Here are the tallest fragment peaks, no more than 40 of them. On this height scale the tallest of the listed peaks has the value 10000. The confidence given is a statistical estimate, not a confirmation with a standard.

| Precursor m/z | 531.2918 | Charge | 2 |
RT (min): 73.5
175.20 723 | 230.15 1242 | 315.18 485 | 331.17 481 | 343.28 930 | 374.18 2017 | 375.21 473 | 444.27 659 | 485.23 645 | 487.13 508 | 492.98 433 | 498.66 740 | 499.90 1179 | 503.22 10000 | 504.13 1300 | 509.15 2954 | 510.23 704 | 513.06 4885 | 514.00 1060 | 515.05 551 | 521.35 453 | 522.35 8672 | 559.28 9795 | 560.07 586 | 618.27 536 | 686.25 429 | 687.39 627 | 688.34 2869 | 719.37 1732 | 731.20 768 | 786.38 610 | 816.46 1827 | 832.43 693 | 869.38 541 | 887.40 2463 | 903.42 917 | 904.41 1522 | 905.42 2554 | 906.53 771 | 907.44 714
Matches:
* [TMT6plex]-LTDEQAR: 0.99
Mods: a TMT 6/10/11-plex tag on the N-terminus
Formula: C41[13C]4H77N12[15N]O16
Precursor mass error: -2.4 ppm
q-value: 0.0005
Measured neutral mass: 1060.569 Da
Stretches of unproven order: none
Labelled peaks:
175.20 → y1
315.18 → a1
343.28 → b1
374.18 → y3
375.21 → y3 isotope
444.27 → b2
485.23 → y4-H2O
503.22 → y4
504.13 → y4 isotope
522.35 → precursor-H2O++
559.28 → b3
618.27 → y5
688.34 → b4
719.37 → y6
816.46 → b5
869.38 → b6-H2O
887.40 → b6

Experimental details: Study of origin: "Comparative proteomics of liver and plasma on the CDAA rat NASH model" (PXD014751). In terms of species, the sample is from Rattus norvegicus. Sample details: strain: Han Wistar (RjHan:WI); time: 12 weeks on diet; diet: CDAA and CSAA animals mixed in one TMT plex. Digestion enzyme: trypsin. MS instrument: Orbitrap Fusion Lumos | fragmentation: CID. Fragments were measured at unit resolution, so match them within 0.5 m/z.